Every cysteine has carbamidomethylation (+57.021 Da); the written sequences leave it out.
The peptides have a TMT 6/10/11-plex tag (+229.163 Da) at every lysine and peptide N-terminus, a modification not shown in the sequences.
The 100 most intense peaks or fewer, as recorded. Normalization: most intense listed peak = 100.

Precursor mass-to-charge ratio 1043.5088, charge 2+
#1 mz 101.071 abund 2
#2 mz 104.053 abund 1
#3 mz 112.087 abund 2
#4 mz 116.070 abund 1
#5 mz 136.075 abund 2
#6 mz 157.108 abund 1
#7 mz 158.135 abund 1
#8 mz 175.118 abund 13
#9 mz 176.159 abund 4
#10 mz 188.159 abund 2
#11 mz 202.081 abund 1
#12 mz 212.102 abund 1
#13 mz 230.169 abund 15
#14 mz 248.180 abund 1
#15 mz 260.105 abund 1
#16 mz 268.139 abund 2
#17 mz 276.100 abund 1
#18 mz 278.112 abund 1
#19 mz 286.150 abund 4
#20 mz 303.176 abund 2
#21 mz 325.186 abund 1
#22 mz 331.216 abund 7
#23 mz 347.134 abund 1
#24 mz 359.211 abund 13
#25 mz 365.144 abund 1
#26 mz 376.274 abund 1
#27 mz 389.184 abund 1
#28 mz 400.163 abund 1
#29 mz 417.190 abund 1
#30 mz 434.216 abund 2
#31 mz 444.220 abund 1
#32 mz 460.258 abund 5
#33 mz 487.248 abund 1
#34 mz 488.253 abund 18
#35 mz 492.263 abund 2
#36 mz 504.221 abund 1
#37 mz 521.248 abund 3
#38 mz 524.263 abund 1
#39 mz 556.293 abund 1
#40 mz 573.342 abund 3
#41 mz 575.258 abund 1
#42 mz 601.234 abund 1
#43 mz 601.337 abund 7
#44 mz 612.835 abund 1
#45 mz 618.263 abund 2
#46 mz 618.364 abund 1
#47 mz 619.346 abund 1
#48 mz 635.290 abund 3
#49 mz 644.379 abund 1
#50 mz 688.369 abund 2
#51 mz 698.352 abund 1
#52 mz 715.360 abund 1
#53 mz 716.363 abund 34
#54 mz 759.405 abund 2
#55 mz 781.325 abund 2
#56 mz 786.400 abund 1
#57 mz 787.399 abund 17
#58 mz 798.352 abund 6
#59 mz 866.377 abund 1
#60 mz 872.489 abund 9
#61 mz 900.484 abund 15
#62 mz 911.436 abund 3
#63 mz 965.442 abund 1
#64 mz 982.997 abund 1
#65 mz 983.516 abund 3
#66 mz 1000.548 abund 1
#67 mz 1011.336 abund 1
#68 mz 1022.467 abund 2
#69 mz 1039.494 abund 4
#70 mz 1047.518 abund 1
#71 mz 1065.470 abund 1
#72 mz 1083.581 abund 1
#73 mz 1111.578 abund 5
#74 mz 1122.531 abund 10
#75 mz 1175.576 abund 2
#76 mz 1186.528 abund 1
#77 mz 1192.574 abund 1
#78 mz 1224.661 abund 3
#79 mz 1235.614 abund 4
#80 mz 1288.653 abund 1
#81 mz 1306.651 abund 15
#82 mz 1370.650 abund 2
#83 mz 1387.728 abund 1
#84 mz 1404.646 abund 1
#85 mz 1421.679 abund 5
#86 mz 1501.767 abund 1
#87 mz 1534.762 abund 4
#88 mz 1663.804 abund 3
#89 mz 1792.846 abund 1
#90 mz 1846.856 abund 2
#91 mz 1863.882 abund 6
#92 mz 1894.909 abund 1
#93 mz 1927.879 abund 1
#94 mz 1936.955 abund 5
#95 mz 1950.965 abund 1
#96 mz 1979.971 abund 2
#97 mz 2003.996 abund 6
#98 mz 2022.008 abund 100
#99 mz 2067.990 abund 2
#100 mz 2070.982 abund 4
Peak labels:
ion	m/z
y1 +R	175.12
y2 +Q	303.18
y3 +M	434.22
y4 +S	521.25
y5 +N	635.29
y6 +Y	798.35
y7 +I	911.44
y8 +Q	1039.49
y9 +M[+15.9949]	1186.53
y11 +AI	1370.65
b1 +E	359.21
b2 +E	488.25
b3 +L	601.34
b4 +D	716.36
b5 +A	787.40
b6 +I	900.48
b7 +M[+15.9949]	1047.52
b8 +Q	1175.58
b9 +I	1288.65
y1-H2O	157.11
y2-NH3	286.15
y3-NH3	417.19
y4-NH3	504.22
y5-NH3	618.26
y6-NH3	781.33
y8-NH3	1022.47
y9-CH4SO	1122.53
y10-CH4SO	1235.61
y11-CH4SO	1306.65
y12-CH4SO	1421.68
y13-CH4SO	1534.76
y14-CH4SO	1663.80
b4-H2O	698.35
b7-CH4SO	983.52
b8-CH4SO	1111.58
b9-CH4SO	1224.66
b10-CH4SO	1387.73
b11-CH4SO	1501.77
a1	331.22
a2	460.26
a3	573.34
a4	688.37
a5	759.41
a6	872.49
int(NS)	202.08
int(MQ)	260.11
int(M[+15.9949]Q)	276.10
int(YN)	278.11
int(SMQ)	347.13
int(YNS)	365.14
int(IM[+15.9949]Q)	389.18
imm(Q)	101.07
imm(M)	104.05
imm(R-NH3)	112.09
imm(Y)	136.08
intact tag	230.17
Candidate: EELDAIM[+15.9949]QIYNSMQR
Confidence: very high
Other contenders: none close
PTMs: oxidation on M7
Molecular formula: C85[13C]4H145N22[15N]O30S2
Calculated mass: 2085.0074 Da
Source protein: Fibrillar collagen NC1 domain-containing protein (NEMVEDRAFT_v1g240903, A7RV65)
Taxon: Nematostella vectensis
Observed mass: 2085.003 Da
Stretches of unproven order: none

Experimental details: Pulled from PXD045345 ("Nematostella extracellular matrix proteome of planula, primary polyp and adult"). Sampled organism(s): Nematostella vectensis. The sample: material: decellularized mesoglea (extracellular matrix). Proteins were cut into peptides with trypsin. Data acquired on Q Exactive.